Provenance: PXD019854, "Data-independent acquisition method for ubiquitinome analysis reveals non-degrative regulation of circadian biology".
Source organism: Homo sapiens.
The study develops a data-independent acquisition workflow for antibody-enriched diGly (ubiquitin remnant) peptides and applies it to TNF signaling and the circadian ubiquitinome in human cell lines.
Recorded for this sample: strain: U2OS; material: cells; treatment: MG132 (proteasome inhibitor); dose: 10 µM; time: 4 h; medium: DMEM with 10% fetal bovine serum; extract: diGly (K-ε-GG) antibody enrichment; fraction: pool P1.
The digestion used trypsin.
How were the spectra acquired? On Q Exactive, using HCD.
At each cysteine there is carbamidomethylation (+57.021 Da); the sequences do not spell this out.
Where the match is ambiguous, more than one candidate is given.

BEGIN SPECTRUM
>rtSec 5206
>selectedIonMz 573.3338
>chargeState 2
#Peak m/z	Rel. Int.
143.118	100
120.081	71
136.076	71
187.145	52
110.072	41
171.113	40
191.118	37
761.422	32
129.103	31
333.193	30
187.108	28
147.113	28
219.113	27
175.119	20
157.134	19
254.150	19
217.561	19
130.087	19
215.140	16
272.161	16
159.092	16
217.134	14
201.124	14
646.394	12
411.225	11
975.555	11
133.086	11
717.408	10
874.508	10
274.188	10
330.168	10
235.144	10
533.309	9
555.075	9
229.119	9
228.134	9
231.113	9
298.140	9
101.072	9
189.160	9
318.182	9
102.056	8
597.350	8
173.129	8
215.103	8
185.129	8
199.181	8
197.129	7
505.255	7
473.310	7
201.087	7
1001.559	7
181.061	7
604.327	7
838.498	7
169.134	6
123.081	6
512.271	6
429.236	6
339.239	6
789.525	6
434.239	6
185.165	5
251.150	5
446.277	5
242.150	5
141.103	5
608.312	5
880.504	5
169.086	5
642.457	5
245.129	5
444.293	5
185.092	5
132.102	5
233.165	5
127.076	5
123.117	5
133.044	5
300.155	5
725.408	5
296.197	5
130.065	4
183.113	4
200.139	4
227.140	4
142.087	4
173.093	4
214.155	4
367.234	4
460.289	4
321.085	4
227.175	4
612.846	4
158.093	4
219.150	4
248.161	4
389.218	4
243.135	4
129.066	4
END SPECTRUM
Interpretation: GITIDISLWK
Estimated probability: 0.99
Mods: none | Chemical formula: C54H88N12O15 | Monoisotopic mass: 1144.6492 Da | Intensity explained: 32% | Bonds covered: 8 of 9 | Neutral mass: 1144.653 Da
Identified fragments:
129.103,y1-H2O
130.087,y1-NH3
143.118,a2
147.113,y1
159.092,imm(W)
171.113,b2
254.150,b3-H2O
272.161,b3
330.168,int TID
333.193,y2
367.234,b4-H2O
429.236,int IDIS
446.277,y3
533.309,y4
646.394,y5
761.422,y6
874.508,y7
975.555,y8